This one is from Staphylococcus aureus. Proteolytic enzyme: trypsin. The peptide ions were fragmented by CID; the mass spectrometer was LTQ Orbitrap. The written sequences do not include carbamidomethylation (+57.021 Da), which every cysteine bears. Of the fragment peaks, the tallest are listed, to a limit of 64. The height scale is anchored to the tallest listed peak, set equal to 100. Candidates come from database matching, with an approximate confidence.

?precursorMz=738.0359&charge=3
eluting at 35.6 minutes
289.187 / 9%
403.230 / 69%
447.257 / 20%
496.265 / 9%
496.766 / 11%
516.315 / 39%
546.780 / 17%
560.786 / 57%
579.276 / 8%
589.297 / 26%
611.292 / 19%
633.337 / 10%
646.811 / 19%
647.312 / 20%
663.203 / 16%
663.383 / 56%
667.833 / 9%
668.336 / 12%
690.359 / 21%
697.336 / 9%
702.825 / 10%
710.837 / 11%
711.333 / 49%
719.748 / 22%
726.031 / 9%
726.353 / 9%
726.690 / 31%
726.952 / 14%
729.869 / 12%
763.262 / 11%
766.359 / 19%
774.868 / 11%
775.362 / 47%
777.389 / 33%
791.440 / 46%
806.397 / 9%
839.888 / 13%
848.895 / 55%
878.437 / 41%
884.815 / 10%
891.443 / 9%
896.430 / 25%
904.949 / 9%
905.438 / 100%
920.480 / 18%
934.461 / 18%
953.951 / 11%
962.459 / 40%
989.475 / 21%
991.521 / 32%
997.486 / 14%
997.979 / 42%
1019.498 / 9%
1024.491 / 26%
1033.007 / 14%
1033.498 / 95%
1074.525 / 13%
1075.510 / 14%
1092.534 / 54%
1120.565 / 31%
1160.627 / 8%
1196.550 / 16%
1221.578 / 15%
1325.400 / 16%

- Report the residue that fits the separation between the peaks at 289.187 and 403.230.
  Spacing 114.043 -> asparagine (N), residue mass 114.043.

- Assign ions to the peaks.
  289.187 [y(3)], 403.230 [y(4)], 516.315 [y(5)], 663.383 [y(6)], 791.440 [y(7)], 920.480 [y(8)], 1092.534 [y(10)], 1221.578 [y(11)], 611.292 [y(11)^2], 667.833 [y(12)^2], 878.437 [b(8)], 991.521 [b(9)], 496.265 [b(9)^2], 1120.565 [b(10)], 560.786 [b(10)^2], 589.297 [b(11)^2], 646.811 [b(12)^2], 711.333 [b(13)^2], 775.362 [b(14)^2], 848.895 [b(15)^2], 905.438 [b(16)^2], 962.459 [b(17)^2], 997.979 [b(18)^2], 1033.498 [b(19)^2], 1074.525 [y(10)-H2O], 1075.510 [y(10)-NH3], 647.312 [b(6)-NH3], 702.825 [b(13)-NH3^2], 766.359 [b(14)-H2O^2], 839.888 [b(15)-H2O^2], 896.430 [b(16)-H2O^2], 953.951 [b(17)-NH3^2], 1024.491 [b(19)-H2O^2], 496.766 [b(9)^2 iso1], 668.336 [y(12)^2 iso1]

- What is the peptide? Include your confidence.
  LGEHNIDVLEGN[Deamidated]EQFINAAK
Certainty: very strong, 98%
Other possibilities: -

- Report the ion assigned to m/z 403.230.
  m/z 403.230 is identified as y(4), representing the last 4 residues (NAAK), charge 1+.

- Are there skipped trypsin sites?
  There are none.

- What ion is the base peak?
  For m/z 905.438, the assignment is b(16)^2: the first 16 residues (LGEHNIDVLEGNEQFI), charge 2+.